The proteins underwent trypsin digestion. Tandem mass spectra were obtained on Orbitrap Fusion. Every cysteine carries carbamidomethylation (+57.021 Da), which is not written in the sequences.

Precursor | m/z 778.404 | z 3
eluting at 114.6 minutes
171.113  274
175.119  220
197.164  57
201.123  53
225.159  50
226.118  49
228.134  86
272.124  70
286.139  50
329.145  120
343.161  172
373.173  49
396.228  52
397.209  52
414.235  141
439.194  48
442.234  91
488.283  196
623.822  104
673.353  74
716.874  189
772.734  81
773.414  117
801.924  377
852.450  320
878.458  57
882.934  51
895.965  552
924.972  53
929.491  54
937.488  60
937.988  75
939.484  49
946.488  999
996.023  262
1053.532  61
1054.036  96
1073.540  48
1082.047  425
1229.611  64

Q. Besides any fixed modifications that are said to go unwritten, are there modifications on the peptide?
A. No.

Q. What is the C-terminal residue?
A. R (arginine).

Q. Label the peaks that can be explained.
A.
y1+ +R: 175.119
y4+ +AIE: 488.283
y11++: 623.822
y12++ +V: 673.353
y13++ +S: 716.874
y14++ +L: 773.414
y15++ +G: 801.924
y16++ +T: 852.450
y17++ +S: 895.965
y18++ +T: 946.488
y19++ +V: 996.023
y20++ +D: 1053.532
y21++ +G: 1082.047
b2+ +GI: 171.113
b3+ +G: 228.134
b4+ +D: 343.161
b5+ +V: 442.234
y11-NH3+: 1229.611
y18-H2O++: 937.488
y21-NH3++: 1073.540
a5+: 414.235
int. VT: 201.123
int. GDV: 272.124
int. IGD: 286.139
int. GDVT: 373.173
y18-H2O++ 13C: 937.988
y20++ 13C: 1054.036

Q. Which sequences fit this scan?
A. GIGDVTSTGLSVGSTEIRDAIER
Est. probability: 99%

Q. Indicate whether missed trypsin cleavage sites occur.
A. 1: after R18.

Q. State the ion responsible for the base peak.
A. m/z 946.488 is due to y18++, that is, the last 18 residues (TSTGLSVGSTEIRDAIER), charge 2+.